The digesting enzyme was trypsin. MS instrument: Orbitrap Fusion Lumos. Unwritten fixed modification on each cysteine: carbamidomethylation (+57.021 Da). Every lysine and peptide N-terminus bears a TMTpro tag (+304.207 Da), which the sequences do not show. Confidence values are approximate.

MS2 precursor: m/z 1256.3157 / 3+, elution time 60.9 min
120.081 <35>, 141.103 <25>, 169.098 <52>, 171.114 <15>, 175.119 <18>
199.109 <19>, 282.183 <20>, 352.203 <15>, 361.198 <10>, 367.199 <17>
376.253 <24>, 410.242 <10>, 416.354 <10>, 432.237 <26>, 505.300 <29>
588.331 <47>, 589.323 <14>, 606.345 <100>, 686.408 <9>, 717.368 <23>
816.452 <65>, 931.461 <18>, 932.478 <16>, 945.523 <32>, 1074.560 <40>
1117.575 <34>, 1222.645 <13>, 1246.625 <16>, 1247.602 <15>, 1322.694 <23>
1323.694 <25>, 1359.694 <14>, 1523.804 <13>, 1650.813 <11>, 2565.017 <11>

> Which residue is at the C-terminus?
It is arginine (R).

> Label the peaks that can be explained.
175.12 is y1, 361.20 is y2, 432.24 is y3, 588.33 is y5, 717.37 is y6, 816.45 is y7, 931.46 is y8, 1117.58 is y10, 1246.63 is y11, 1359.69 is y12, 1650.81 is y14, 376.25 is b1, 505.30 is b2, 606.35 is b3, 945.52 is b6, 1074.56 is b7, 1322.69 is b9, 141.10 is int(PA-CO), 169.10 is int(PA), 171.11 is int(VA), 199.11 is int(TP), 282.18 is int(PAL), 367.20 is int(PTPA), 410.24 is int(PALQ), 120.08 is imm(F), 1323.69 is b9 M+1

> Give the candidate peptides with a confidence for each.
AETPIEEFTPTPAFPALQYLESVDVEGVAWR
Posterior probability: 0.99

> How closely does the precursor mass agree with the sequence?
m/z calculated: 1256.3107. Resulting error: +4.0 ppm.